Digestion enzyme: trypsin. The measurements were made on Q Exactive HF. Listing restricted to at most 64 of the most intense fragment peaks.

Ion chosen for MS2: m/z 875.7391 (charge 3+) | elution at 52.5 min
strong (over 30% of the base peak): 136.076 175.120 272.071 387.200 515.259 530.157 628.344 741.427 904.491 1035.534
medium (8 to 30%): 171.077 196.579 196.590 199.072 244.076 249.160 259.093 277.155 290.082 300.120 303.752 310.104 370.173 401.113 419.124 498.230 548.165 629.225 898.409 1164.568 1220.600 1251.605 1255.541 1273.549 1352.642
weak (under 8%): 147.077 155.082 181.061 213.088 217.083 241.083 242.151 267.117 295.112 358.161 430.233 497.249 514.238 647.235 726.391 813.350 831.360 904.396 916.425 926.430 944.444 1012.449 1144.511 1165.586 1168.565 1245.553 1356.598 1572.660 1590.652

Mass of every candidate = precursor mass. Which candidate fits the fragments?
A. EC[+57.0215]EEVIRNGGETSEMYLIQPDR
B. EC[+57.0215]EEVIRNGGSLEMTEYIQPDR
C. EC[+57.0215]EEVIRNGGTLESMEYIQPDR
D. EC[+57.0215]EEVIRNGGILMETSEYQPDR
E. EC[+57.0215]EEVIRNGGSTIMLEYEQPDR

The peptide is EC[+57.0215]EEVIRNGGETSEMYLIQPDR (A).

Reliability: confident, 99%
Interpreted peaks:
immonium Y: 136.08
y1: 175.12
int. SE-H2O: 199.07
int. PD: 213.09
int. SE: 217.08
int. EE-H2O: 241.08
int. IQ: 242.15
int. YL-CO: 249.16
int. EE: 259.09
int. MY-CO: 267.12
b2-H2O: 272.07
int. YL: 277.16
b2: 290.08
int. MY: 295.11
int. EEV: 358.16
y3-NH3: 370.17
y3: 387.20
b3-H2O: 401.11
b3: 419.12
y4-H2O: 497.25
y4-NH3: 498.23
y4: 515.26
b4-H2O: 530.16
b4: 548.17
y5: 628.34
b5-H2O: 629.23
b5: 647.24
y6: 741.43
b7-H2O: 898.41
y7: 904.49
b7: 916.43
b8-H2O: 1012.45
y8: 1035.53
b10: 1144.51
y9: 1164.57
y20++: 1168.57
a11: 1245.55
y10: 1251.61
b11-H2O: 1255.54
b11: 1273.55
y11: 1352.64
b12-H2O: 1356.60
b14-H2O: 1572.66